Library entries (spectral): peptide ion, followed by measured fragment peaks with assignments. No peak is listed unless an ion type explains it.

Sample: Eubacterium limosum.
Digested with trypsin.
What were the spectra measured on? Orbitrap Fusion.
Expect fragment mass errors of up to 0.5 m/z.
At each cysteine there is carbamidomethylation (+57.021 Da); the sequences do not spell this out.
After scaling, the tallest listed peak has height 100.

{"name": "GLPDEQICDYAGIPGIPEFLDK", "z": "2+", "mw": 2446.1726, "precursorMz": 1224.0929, "peaks": [[522.35,3,"y_4"],[748.40,36,"y_6"],[749.55,12,"y_6 iso1"],[1015.63,100,"y_9"],[1016.49,47,"y_9 iso1"],[1139.08,2,"y_20 2+"],[1185.70,13,"y_11"],[1186.80,5,"y_11 iso1"],[1244.65,3,"b_11-H2O"],[1245.53,3,"b_11-NH3"],[1256.80,6,"y_12"],[1257.66,4,"y_12 iso1"],[1262.65,6,"b_11"],[1263.61,4,"b_11 iso1"],[1301.73,3,"b_12-H2O"],[1414.77,18,"b_13-H2O"],[1415.61,17,"b_13-H2O iso1"],[1419.92,5,"y_13"],[1432.74,59,"b_13"],[1433.68,44,"b_13 iso1"],[1529.71,3,"b_14"],[1682.82,4,"b_16-NH3"],[1699.94,25,"b_16"],[1700.84,29,"b_16 iso1"],[1808.02,4,"y_16"]]}
Match probability: 99%

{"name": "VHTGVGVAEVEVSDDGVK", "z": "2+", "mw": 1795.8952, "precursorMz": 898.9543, "peaks": [[620.37,8,"y_6"],[848.52,7,"y_8"],[849.58,17,"y_17 2+"],[890.32,100,"parent-H2O 2+"],[949.58,5,"b_10"],[1078.61,10,"b_11"],[1147.67,34,"y_11"],[1148.72,12,"y_11 iso1"],[1303.72,35,"y_13"],[1304.72,20,"y_13 iso1"],[1379.80,7,"b_14"],[1459.77,12,"y_15"],[1460.80,11,"y_15 iso1"],[1560.86,21,"y_16"],[1561.86,23,"y_16 iso1"]]}
Match probability: 99%

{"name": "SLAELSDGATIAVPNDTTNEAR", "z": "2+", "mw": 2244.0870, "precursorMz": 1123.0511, "peaks": [[691.40,6,"y_6"],[716.37,3,"b_7"],[773.19,3,"b_8"],[945.44,4,"b_10"],[1017.53,100,"y_9"],[1018.46,22,"y_9 iso1"],[1040.59,19,"b_11-H2O"],[1058.48,8,"b_11"],[1059.55,4,"b_11 iso1"],[1099.69,9,"y_10-NH3"],[1100.54,3,"y_10-NH3 iso1"],[1111.67,8,"b_12-H2O"],[1112.55,4,"b_12-H2O iso1"],[1116.64,10,"y_10"],[1187.60,39,"y_11"],[1188.44,4,"y_11 iso1"],[1210.59,27,"b_13-H2O"],[1228.65,35,"b_13"],[1229.79,3,"b_13 iso1"],[1300.76,3,"y_12"],[1401.56,12,"y_13"],[1529.76,3,"y_15"],[1536.81,4,"b_16-H2O"]]}
Match probability: 99%

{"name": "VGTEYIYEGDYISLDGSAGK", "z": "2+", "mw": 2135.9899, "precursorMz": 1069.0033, "peaks": [[532.24,9,"b_5-H2O"],[534.26,8,"y_6"],[550.26,8,"b_5"],[645.43,22,"b_6-H2O"],[646.41,8,"b_6-H2O iso1"],[663.29,18,"b_6"],[734.41,63,"y_8"],[735.60,14,"y_8 iso1"],[826.38,8,"b_7"],[847.44,19,"y_9"],[848.50,10,"y_9 iso1"],[937.52,24,"b_8-H2O"],[938.56,10,"b_8-H2O iso1"],[955.52,11,"b_8"],[1010.65,20,"y_10"],[1011.71,10,"y_10 iso1"],[1060.30,36,"parent-H2O 2+"],[1109.68,13,"b_10-H2O"],[1125.45,8,"y_11"],[1182.63,72,"y_12"],[1183.61,42,"y_12 iso1"],[1290.53,14,"b_11"],[1291.72,12,"b_11 iso1"],[1311.59,64,"y_13"],[1312.65,24,"y_13 iso1"],[1385.61,15,"b_12-H2O"],[1386.51,15,"b_12-H2O iso1"],[1403.76,18,"b_12"],[1474.75,100,"y_14"],[1475.81,68,"y_14 iso1"],[1585.79,9,"b_14-H2O"],[1587.82,16,"y_15"],[1718.93,14,"b_15"]]}
Match probability: 99%

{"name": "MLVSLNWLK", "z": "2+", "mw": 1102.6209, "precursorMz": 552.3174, "peaks": [[217.11,35,"a_2"],[245.21,28,"b_2"],[344.28,14,"b_3"],[446.35,3,"y_3"],[543.65,21,"parent-H2O 2+"],[560.36,12,"y_4"],[673.53,10,"y_5"],[674.50,5,"y_5 iso1"],[760.49,52,"y_6"],[761.44,18,"y_6 iso1"],[859.54,100,"y_7"],[860.52,43,"y_7 iso1"],[957.69,3,"b_8"],[972.62,5,"y_8"]]}
Match probability: 99%